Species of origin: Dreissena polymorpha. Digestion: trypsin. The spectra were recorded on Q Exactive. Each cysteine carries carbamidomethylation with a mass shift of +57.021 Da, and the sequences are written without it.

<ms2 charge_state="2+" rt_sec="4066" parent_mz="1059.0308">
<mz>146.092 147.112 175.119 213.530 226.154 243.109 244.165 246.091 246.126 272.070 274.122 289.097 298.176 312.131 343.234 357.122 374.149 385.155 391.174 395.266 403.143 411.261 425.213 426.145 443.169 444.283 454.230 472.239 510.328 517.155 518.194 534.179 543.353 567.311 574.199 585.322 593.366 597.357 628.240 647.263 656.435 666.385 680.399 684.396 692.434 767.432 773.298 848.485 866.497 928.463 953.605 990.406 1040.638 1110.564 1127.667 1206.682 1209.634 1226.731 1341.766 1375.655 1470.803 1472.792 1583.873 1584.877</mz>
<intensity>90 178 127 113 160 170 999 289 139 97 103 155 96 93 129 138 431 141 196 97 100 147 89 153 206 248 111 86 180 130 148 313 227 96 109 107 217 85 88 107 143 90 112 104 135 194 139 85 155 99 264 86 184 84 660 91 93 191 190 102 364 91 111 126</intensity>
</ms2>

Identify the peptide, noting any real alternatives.
* MNQCIEDVSSPTVIVTVPK, probability 0.99

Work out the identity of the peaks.
244.17 y2 | 1127.67 y11 | 374.15 b3 | 1470.80 y14 | 534.18 b4 | 246.09 b2 | 953.61 y9 | 444.28 y4 | 543.35 y5 | 1226.73 y12 | 1341.77 y13 | 1040.64 y10 | 510.33 internal PTVIV | 147.11 y1 | 243.11 internal NQ | 226.15 y2-H2O | 289.10 internal QC | 518.19 internal CIED | 411.26 internal PTVI | 656.44 y6 | 246.13 internal CI-CO | 357.12 b3-NH3 | 517.16 b4-NH3 | 343.23 y3 | 1584.88 y15 iso1 | 1583.87 y15 | 647.26 b5 | 274.12 internal CI | 403.14 internal NQC | 298.18 internal PTV | 990.41 b8

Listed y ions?
y1, y2, y3, y4, y5, y6, y9, y10, y11, y12, y13, y14 and y15.

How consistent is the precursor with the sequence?
The calculated value is m/z 1059.0345, and the resulting error is -3.5 ppm.

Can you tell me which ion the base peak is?
Peak at m/z 244.165, assigned y2: the last 2 residues (PK), charge 1+.